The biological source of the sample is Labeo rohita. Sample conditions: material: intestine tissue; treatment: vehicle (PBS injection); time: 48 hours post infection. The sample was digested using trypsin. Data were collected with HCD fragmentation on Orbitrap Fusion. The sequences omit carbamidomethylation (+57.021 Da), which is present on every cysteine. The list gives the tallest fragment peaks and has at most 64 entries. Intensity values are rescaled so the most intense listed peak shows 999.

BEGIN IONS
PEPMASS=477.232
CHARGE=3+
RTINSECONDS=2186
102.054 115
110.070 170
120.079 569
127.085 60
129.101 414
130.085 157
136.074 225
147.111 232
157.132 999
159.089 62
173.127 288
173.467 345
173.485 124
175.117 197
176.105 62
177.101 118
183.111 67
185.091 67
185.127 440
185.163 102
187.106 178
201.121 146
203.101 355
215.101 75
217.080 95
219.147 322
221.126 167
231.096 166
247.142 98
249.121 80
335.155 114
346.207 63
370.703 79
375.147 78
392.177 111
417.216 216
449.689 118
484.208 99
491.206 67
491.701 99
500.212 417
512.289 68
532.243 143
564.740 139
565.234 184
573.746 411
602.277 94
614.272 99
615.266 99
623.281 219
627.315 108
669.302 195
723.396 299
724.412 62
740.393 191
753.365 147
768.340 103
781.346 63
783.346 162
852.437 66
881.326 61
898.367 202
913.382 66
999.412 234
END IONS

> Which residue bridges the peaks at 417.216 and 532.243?
It works out to 115.027, which fits aspartate (D) (residue mass 115.027).

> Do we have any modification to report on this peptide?
The answer is no.

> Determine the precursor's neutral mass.
Result 1428.674 Da; calc: (m/z − 1.00728) × 3.

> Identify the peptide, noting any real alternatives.
- ALVFTDNHDNQR, 99%

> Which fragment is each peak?
immonium H: 110.070
immonium F: 120.079
a_2: 157.132
y_1: 175.117
b_2: 185.127
int. TD: 217.080
int. VF-CO: 219.147
int. FT-CO: 221.126
int. VF: 247.142
int. FT: 249.121
y_5^2: 335.155
y_6^2: 392.177
y_3: 417.216
y_7^2: 449.689
y_8-H2O^2: 491.206
y_8-NH3^2: 491.701
y_8^2: 500.212
y_4: 532.243
y_9-H2O^2: 564.740
y_9-NH3^2: 565.234
y_9^2: 573.746
y_10-H2O^2: 614.272
y_10^2: 623.281
y_5: 669.302
y_6: 783.346
y_7: 898.367
y_8: 999.412

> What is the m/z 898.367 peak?
m/z 898.367 is identified as y_7, representing the last 7 residues (DNHDNQR), charge 1+.